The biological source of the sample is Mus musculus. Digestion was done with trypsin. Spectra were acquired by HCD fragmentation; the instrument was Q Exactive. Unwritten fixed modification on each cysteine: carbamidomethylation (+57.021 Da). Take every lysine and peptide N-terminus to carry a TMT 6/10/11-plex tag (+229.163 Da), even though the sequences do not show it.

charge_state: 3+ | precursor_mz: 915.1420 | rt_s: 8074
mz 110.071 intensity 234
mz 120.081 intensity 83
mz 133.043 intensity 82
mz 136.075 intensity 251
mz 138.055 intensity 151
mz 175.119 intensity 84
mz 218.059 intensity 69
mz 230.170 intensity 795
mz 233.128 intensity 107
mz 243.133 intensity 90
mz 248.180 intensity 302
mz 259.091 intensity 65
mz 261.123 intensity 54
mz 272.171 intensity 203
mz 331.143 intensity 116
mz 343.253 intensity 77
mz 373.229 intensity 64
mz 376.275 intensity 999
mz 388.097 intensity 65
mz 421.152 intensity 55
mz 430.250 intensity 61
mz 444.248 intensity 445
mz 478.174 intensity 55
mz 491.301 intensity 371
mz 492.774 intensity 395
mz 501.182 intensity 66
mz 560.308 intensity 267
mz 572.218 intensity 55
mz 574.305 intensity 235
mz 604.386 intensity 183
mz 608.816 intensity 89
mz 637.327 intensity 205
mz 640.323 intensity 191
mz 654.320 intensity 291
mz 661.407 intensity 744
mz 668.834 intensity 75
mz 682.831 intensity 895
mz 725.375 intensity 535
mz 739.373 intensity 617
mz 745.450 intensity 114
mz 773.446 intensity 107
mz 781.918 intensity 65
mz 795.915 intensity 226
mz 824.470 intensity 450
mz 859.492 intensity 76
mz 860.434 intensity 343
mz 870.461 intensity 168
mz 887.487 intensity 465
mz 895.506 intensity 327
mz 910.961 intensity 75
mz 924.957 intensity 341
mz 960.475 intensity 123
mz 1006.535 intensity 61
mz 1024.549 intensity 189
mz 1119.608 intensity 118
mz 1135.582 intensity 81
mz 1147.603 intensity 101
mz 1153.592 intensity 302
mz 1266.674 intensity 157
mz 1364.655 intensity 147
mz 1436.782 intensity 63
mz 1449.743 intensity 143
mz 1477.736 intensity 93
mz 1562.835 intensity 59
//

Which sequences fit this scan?
#1 RSGSGVNPYCGLIEEAYGLDK, probability 99%

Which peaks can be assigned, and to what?
- 376.275: y1
- 682.831: b11 2+
- 230.170: tag ion
- 661.407: y4
- 739.373: b12 2+
- 887.487: b7
- 824.470: y5
- 444.248: b7 2+
- 492.774: b8 2+
- 491.301: y2
- 860.434: b14 2+
- 924.957: b15 2+
- 895.506: y6
- 1153.592: y8
- 654.320: b10 2+
- 136.075: imm. Y
- 574.305: b9 2+
- 795.915: b13 2+
- 1024.549: y7
- 604.386: y3
- 870.461: b7-NH3
- 1266.674: y9
- 1364.655: b11
- 1449.743: a12
- 960.475: b16 2+
- 1119.608: a9
- 331.143: internal CGL
- 745.450: a6
- 773.446: b6
- 233.128: internal PY-CO
- 1147.603: b9
- 1477.736: b12
- 243.133: internal IE
- 133.043: imm. C(cam)
- 1135.582: y8-H2O
- 859.492: a7
- 218.059: internal CG
- 259.091: internal EE
- 1436.782: y11
- 1006.535: y7-H2O
- 421.152: internal PYC
- 478.174: internal PYCG
- 261.123: internal PY

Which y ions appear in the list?
y1, y2, y3, y4, y5, y6, y7, y8, y9 and y11.